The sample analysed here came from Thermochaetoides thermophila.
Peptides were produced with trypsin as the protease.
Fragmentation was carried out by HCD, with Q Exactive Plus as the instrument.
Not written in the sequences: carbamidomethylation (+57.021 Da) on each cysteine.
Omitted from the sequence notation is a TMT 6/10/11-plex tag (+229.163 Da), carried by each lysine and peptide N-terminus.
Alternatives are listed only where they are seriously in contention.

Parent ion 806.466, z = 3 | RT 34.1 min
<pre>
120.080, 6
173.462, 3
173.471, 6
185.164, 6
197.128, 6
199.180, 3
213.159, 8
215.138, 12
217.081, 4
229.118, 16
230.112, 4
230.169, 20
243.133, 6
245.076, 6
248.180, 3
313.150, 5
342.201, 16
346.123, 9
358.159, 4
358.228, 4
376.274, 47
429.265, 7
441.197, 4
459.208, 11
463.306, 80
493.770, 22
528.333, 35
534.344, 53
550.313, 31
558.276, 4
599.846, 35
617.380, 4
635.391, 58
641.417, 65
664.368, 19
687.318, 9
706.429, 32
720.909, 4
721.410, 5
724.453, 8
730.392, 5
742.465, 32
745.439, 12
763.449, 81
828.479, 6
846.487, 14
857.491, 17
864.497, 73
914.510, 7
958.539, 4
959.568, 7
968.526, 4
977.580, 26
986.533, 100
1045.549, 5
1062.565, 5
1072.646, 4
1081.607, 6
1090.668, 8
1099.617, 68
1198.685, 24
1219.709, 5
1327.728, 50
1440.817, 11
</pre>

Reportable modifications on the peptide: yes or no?
Yes, the peptide bears deamidation on N6.

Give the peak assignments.
376.274: y1; 463.306: y2; 534.344: y3; 635.391: y4; 706.429: y5; 763.449: y6; 864.497: y7; 977.580: y8; 1090.668: y9; 1219.709: y10; 358.228: b1; 429.265: b2; 528.333: b3; 641.417: b4; 742.465: b5; 857.491: b6; 986.533: b7; 1099.617: b8; 1198.685: b9; 1327.728: b10; 1440.817: b11; 617.380: y4-H2O; 745.439: y6-H2O; 846.487: y7-H2O; 959.568: y8-H2O; 1072.646: y9-H2O; 724.453: b5-H2O; 968.526: b7-H2O; 1081.607: b8-H2O; 958.539: a7; 185.164: int(VI-CO); 197.128: int(IT-H2O); 213.159: int(VI); 215.138: int(IT); 217.081: int(TN(+0.98)); 229.118: int(VE); 230.112: int(TGA); 243.133: int(EL); 245.076: int(N(+0.98)E); 342.201: int(ELV); 346.123: int(TN(+0.98)E); 358.159: int(N(+0.98)EL); 459.208: int(ITN(+0.98)E); 230.169: intact tag

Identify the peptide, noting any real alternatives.
QAVITN(+0.98)ELVEIITGATASK [99%]

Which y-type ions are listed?
y1, y2, y3, y4, y5, y6, y7, y8, y9 and y10.

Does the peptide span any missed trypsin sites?
Count: 0.